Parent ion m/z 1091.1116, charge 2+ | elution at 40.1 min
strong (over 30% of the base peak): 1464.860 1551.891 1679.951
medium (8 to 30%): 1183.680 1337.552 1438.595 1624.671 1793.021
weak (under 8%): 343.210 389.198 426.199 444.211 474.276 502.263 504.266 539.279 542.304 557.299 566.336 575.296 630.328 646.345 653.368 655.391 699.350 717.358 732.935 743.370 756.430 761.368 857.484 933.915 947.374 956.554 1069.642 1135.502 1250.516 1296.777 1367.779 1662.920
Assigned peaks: y3 343.210, y5 542.304, y6 655.391, y7 756.430, y8 857.484, y9 956.554, y10 1069.642, y11 1183.680, y12 1296.777, y13 1367.779, y14 1464.860, y14^2 732.935, y15 1551.891, y16 1679.951, y17 1793.021, b5 502.263, b6 630.328, b7 717.358, y16-NH3 1662.920, b7-H2O 699.350, a5 474.276
Proposed peptides: {"M[Oxidation]LGALQSPAINLVTTLQAPAR": 0.99}
Modifications: oxidation on M1
Molecular formula: C95H165N27O29S
Calculated monoisotopic mass: 2180.1987 Da
Error: +4.5 ppm
Intensity explained: 75%
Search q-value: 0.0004
Residues the ladder does not order: M1-A4, Q17-A18, P19-R21

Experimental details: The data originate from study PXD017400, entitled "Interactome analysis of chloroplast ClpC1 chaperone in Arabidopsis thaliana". In terms of species, the sample is from Arabidopsis thaliana. Strep-Tactin XT affinity purification, SDS-PAGE, 6 gel slices per lane, in-gel trypsin digestion, nanoLC C18 100 min gradient, Q Exactive data-dependent MS/MS. Proteolysis was carried out with trypsin. Acquisition instrument: Q Exactive.